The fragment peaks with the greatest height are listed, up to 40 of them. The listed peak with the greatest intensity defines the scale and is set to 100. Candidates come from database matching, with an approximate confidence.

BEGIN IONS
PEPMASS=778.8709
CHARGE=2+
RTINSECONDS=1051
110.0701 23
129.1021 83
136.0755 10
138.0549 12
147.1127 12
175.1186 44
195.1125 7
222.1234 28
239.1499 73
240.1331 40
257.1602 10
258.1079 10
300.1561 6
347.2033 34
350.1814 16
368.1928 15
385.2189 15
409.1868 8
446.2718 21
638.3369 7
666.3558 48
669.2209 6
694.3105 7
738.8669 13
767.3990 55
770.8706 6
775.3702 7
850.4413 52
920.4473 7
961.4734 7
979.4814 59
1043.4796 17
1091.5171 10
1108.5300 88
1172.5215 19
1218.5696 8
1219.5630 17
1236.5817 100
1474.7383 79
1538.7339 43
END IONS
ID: QKQEEM[Oxidation]TGYVATR
ID confidence: 0.99
Monoisotopic mass: 1555.7301 Da; Error: -1.8 ppm; Observed mass: 1555.727 Da; Order not fixed by the main ion series: Q1-K2, E5-M6, G8-Y9, A11-T12
Fragment matches: 136.0755 Y immonium | 175.1186 y1 | 239.1499 b2-H2O | 240.1331 b2-NH3 | 257.1602 b2 | 347.2033 y3 | 368.1928 b3-NH3 | 385.2189 b3 | 446.2718 y4 | 666.3558 y6 | 767.3990 y7 | 850.4413 y8-CH4SO | 979.4814 y9-CH4SO | 1043.4796 y9 | 1108.5300 y10-CH4SO | 1172.5215 y10 | 1236.5817 y11-CH4SO

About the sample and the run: The biological source of the sample is Schistosoma mansoni. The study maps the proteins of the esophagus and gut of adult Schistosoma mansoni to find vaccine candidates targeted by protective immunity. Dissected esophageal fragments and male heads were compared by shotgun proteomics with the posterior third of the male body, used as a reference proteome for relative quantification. Recorded for this sample: material: male posterior third (back end); time: adult, 45 days after mouse infection; sex: male. Digestion enzyme: trypsin.